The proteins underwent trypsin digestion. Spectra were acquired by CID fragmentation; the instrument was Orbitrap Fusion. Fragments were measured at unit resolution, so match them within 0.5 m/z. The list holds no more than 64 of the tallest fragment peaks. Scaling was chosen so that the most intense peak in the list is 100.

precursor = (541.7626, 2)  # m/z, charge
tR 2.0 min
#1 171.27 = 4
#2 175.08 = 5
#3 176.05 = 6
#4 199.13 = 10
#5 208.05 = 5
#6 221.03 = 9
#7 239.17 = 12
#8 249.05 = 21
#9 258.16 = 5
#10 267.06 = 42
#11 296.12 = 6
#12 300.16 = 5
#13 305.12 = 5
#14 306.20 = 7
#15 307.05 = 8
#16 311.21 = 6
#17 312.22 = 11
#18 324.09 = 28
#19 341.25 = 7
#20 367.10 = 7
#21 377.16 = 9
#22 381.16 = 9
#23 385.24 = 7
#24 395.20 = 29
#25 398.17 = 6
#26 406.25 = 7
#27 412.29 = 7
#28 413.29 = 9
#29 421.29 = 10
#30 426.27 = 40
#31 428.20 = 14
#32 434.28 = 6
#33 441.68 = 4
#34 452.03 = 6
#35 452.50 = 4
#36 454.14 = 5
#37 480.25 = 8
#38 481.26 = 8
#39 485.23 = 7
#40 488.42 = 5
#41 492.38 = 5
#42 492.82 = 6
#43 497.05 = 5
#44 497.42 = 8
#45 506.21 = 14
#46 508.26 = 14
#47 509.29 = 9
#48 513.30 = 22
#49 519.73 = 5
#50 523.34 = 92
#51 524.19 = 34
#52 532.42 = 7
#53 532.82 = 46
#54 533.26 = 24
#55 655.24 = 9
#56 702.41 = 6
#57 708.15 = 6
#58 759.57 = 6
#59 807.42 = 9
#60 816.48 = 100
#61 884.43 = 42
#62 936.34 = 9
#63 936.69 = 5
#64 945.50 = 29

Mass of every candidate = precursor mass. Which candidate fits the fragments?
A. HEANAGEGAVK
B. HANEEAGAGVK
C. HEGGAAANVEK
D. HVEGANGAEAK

Candidate C, HEGGAAANVEK. The counts of b and y ions that match are 6 for A, 4 for B, 12 for C and 3 for D.

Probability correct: 99%
Ion assignments: y7+ = 702.41 | y8+ = 759.57 | y9+ = 816.48 | y10+ = 945.50 | b2+ = 267.06 | b3+ = 324.09 | b4+ = 381.16 | b5+ = 452.03 | b6+ = 523.34 | b8+ = 708.15 | b9+ = 807.42 | b10+ = 936.34 | y2-H2O+ = 258.16 | b2-H2O+ = 249.05 | b3-H2O+ = 306.20 | b5-H2O+ = 434.28 | a2+ = 239.17 | a3+ = 296.12 | p-H2O++ = 532.82 | b6+ M+1 = 524.19